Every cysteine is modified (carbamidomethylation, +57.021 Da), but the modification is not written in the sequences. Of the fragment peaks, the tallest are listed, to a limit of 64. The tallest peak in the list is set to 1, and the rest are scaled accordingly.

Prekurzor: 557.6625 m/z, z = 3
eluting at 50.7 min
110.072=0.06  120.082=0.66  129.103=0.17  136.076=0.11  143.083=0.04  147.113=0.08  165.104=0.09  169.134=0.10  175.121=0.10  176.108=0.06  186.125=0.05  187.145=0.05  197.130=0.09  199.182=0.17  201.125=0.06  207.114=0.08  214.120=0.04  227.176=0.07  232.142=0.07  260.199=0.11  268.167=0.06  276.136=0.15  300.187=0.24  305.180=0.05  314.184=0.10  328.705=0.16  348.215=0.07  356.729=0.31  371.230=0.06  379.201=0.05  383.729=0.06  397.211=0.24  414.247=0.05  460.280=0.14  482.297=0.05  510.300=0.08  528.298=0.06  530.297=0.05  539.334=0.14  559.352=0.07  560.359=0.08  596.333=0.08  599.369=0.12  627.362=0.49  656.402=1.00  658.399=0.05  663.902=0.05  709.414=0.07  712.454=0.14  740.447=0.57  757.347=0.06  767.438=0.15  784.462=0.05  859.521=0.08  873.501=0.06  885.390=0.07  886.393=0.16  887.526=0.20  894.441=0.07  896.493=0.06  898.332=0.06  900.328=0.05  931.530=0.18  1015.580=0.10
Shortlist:
#1 [Acetyl]-SKRNVIFQPVAELK (prob. 98%)
Elemental formula: C76H127N21O21
Monoisotopic mass: 1669.9515 Da
Precursor mass error: +8.4 ppm
Source protein: ATP-dependent 6-phosphofructokinase, platelet type (PFKP, Q01813)
Protein positions: 723-736
Organism: Homo sapiens
Measured neutral mass: 1669.966 Da
Order not fixed by the main ion series: S1-R3, A11-E12
Peak annotations: {"immonium F": 120.08, "y1-H2O": 129.10, "y1": 147.11, "PV-CO internal": 169.13, "NV-CO internal": 186.13, "PV internal": 197.13, "NV internal": 214.12, "y2": 260.20, "PVA internal": 268.17, "FQ internal": 276.14, "b5-H2O^2": 305.18, "b5^2": 314.18, "y6^2": 328.71, "y3-H2O": 371.23, "y7-H2O^2": 383.73, "PVAE internal": 397.21, "b3": 414.25, "y4": 460.28, "PVAEL internal": 510.30, "b4": 528.30, "y5": 559.35, "a5": 599.37, "b5": 627.36, "y6": 656.40, "a6": 712.45, "b6": 740.45, "y7-NH3": 767.44, "y7": 784.46, "y8": 931.53, "b8": 1015.58}

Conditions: Source organism: Homo sapiens. Fragmentation was carried out by HCD.